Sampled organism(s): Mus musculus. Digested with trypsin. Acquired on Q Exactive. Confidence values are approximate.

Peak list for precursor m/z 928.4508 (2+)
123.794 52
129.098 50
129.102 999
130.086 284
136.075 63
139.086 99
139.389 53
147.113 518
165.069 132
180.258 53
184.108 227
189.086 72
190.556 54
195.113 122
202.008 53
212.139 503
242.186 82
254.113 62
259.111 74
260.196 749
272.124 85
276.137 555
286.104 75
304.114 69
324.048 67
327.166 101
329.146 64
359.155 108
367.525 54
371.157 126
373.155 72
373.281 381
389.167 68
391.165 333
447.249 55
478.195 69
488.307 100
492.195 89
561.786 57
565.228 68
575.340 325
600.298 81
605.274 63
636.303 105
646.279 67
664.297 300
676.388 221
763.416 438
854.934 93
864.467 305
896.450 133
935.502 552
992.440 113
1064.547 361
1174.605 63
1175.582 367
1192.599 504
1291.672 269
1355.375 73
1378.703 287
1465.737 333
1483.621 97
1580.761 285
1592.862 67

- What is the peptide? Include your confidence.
  #1 M[Oxidation]KDSSVQEATSTSDILK [0.99]

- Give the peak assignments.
  147.113 y1, 260.196 y2, 373.281 y3, 488.307 y4, 575.340 y5, 676.388 y6, 763.416 y7, 864.467 y8, 935.502 y9, 1064.547 y10, 1192.599 y11, 1291.672 y12, 1378.703 y13, 1465.737 y14, 1580.761 y15, 854.934 y16²⁺, 276.137 b2, 391.165 b3, 478.195 b4, 565.228 b5, 664.297 b6, 992.440 b9, 1483.621 b14, 129.102 y1-H2O, 130.086 y1-NH3, 242.186 y2-H2O, 1175.582 y11-NH3, 212.139 b2-CH4SO, 259.111 b2-NH3, 327.166 b3-CH4SO, 373.155 b3-H2O, 600.298 b6-CH4SO, 646.279 b6-H2O, 636.303 a6, 896.450 precursor-CH4SO²⁺, 189.086 int(TS), 286.104 int(TSD-H2O), 304.114 int(TSD), 329.146 int(QEA), 389.167 int(DSSV)

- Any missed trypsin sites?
  The enzyme failed to cut after K2, giving a count of 1.

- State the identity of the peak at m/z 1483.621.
  At m/z 1483.621 the ion is b14, which denotes the first 14 residues (MKDSSVQEATSTSD), charge 1+.

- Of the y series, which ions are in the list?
  y1, y2, y3, y4, y5, y6, y7, y8, y9, y10, y11, y12, y13, y14, y15 and y16.